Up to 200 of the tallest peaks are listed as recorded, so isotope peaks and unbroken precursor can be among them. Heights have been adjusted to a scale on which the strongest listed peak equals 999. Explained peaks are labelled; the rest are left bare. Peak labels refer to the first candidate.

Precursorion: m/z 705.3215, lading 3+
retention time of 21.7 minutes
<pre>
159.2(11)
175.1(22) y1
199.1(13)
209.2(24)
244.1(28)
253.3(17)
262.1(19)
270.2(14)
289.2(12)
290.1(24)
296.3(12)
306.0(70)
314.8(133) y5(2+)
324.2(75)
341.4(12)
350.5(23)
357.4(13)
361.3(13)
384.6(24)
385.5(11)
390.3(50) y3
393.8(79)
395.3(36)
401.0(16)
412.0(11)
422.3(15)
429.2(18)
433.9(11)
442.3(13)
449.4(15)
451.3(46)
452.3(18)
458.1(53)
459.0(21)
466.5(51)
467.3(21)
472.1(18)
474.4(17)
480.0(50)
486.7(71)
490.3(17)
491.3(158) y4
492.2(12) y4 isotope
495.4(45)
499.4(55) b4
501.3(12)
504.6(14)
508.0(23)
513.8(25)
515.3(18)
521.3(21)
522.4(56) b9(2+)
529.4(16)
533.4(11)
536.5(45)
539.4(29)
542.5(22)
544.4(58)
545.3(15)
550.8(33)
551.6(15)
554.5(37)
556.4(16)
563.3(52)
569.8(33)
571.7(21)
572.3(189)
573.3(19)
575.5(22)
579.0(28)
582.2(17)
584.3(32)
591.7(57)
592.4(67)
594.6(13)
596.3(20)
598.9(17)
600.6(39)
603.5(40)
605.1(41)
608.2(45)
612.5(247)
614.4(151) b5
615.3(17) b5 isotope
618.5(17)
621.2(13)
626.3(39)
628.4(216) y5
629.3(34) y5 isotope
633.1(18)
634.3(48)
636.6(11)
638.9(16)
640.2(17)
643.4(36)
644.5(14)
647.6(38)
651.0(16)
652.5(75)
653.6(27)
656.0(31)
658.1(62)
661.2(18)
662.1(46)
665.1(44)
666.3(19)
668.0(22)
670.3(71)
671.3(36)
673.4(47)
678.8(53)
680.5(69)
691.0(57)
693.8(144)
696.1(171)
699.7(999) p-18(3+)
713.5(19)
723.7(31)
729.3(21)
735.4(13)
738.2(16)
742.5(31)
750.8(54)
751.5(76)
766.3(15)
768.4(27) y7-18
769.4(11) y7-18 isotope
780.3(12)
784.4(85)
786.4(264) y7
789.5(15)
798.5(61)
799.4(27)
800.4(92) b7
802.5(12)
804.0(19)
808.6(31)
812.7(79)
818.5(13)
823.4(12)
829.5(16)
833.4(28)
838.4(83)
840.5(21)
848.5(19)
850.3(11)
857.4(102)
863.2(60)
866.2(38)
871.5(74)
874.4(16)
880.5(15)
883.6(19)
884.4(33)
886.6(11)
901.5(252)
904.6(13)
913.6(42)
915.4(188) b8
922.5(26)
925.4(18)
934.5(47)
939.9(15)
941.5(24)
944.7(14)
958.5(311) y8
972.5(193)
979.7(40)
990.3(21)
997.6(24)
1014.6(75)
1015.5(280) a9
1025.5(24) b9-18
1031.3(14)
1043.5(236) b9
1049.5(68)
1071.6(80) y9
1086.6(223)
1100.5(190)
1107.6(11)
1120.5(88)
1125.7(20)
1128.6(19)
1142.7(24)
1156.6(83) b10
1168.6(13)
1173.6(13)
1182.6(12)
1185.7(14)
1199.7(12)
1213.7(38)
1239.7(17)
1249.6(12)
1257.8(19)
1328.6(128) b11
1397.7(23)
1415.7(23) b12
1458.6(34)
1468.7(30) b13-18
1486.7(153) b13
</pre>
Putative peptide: LRNDDGEDQLD[Carbamidomethyl]SAHTTNR (45%); LRNDDGE[Carbamidomethyl]DQLDSAHTTNR (25%); LRNDDGED[Carbamidomethyl]QLDSAHTTNR (15%)
Neutral mass: 2112.943 Da

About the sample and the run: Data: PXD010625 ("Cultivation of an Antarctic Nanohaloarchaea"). The study cultivates the Antarctic nanohaloarchaeon Candidatus Nanohaloarchaeum antarcticus and shows it depends on the haloarchaeal host Halorubrum lacusprofundi. Proteomics of an enrichment co-culture rich in the nanohaloarchaeon assessed its metabolic pathways and the very large SPEARE protein. Protein from one culture was separated by gel electrophoresis into molecular-weight slices, and each slice was analysed. Sample details: run type: fraction series; organism: Candidatus Nanohaloarchaeum antarcticus with Halorubrum lacusprofundi (enrichment co-culture); material: cells (whole cell protein extract); extract: SDS-PAGE gel slice, in-gel trypsin digest; fraction: gel slice 52-95 kDa. Digestion: trypsin. Instrument of acquisition: Orbitrap Fusion Lumos. Fragment m/z values are accurate only to about 0.5.